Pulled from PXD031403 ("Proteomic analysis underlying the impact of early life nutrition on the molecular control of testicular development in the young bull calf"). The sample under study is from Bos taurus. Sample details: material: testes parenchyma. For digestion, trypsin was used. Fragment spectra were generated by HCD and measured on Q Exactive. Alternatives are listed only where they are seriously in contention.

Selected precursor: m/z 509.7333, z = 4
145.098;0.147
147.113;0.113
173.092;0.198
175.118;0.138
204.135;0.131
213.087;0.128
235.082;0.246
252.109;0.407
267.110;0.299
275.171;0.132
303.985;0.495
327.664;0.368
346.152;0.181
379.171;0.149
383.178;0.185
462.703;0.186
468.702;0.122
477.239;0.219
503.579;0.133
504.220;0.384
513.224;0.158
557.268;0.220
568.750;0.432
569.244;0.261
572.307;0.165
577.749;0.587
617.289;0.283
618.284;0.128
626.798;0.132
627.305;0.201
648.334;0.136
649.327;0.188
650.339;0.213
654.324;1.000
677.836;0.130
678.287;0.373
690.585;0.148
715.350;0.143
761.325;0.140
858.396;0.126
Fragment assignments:
mz,ion
147.113,y1
235.082,b2-NH3
252.109,b2
267.110,int. HE
327.664,y6++
379.171,int. PSGH
383.178,y7-H2O++
462.703,b8++
504.220,b9-H2O++
513.224,b9++
557.268,y5
568.750,b10-H2O++
577.749,b10++
618.284,b11-H2O++
654.324,y6
761.325,b7
Match: NHPSHSTYTEVEPSGHEK (90%)
Mods: none; Calculated mass: 2034.9031 Da; Share of listed intensity explained: 53%; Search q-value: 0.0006; Protein: Plexin domain containing 1 (PLXDC1, A0AAF6DMC5); Species: Bos taurus; Measured neutral mass: 2034.904 Da